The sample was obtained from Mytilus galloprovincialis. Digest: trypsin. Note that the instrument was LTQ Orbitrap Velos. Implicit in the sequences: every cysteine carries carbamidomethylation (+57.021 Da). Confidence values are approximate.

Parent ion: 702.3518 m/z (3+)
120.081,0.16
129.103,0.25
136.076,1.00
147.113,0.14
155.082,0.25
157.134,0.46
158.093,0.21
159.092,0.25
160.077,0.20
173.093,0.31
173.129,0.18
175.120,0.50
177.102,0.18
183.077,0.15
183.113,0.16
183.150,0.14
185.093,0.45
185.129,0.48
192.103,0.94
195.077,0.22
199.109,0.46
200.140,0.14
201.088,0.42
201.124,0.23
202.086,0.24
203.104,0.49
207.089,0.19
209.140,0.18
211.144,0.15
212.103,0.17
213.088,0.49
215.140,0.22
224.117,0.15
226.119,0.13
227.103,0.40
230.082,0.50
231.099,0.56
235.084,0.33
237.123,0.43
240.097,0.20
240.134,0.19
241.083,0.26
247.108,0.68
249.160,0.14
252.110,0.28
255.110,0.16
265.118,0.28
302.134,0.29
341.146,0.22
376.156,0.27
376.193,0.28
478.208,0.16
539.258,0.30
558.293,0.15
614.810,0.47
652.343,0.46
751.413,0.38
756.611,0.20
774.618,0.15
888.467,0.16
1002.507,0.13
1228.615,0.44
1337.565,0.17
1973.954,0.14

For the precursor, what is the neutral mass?
Computed: 2104.034 Da. Method: (m/z − 1.00728) × 3.

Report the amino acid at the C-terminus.
It is arginine (R).

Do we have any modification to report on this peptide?
No, none.

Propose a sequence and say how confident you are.
YTEAIALDPENHVLYSNR
P(correct): 0.99

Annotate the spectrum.
- 175.120: y1
- 376.193: y3
- 539.258: y4
- 652.343: y5
- 751.413: y6
- 888.467: y7
- 1002.507: y8
- 1228.615: y10
- 614.810: y10++
- 265.118: b2
- 158.093: y1-NH3
- 247.108: b2-H2O
- 376.156: b3-H2O
- 237.123: a2
- 302.134: TEA internal
- 341.146: PEN internal
- 478.208: PENH internal
- 136.076: immonium Y

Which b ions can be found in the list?
b2.

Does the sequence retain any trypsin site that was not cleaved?
Zero missed sites.

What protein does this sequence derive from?
Stress-induced-phosphoprotein 1 (MGAL_10B006565, A0A8B6HJH3), residues 32 to 49.